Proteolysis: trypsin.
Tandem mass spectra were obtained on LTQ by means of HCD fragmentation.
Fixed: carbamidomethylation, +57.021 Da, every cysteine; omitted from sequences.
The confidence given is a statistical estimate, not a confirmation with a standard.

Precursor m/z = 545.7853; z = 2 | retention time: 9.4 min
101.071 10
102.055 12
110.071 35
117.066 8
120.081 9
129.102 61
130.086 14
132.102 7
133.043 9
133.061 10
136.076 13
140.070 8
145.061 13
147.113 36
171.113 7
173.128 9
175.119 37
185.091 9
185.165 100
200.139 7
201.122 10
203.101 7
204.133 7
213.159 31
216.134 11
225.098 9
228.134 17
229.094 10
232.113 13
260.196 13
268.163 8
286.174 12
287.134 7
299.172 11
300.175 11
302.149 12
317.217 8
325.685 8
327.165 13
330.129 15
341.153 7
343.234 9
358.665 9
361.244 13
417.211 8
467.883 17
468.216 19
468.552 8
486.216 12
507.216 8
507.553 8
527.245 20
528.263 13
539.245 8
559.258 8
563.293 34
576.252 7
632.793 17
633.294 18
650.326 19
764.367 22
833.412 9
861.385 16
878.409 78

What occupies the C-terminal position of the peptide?
Arginine (R)

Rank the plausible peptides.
{"VINNSPQYR": "99%"}

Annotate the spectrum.
y1 (175.119), y4 (563.293), y5 (650.326), y6 (764.367), y7 (878.409), b2 (213.159), y5-NH3 (633.294), y7-NH3 (861.385), a2 (185.165), immonium Q (101.071), immonium Y (136.076)

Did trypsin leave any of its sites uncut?
Missed sites: 0.

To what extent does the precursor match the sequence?
The calculated value is m/z 545.7856, and the resulting error is -0.6 ppm.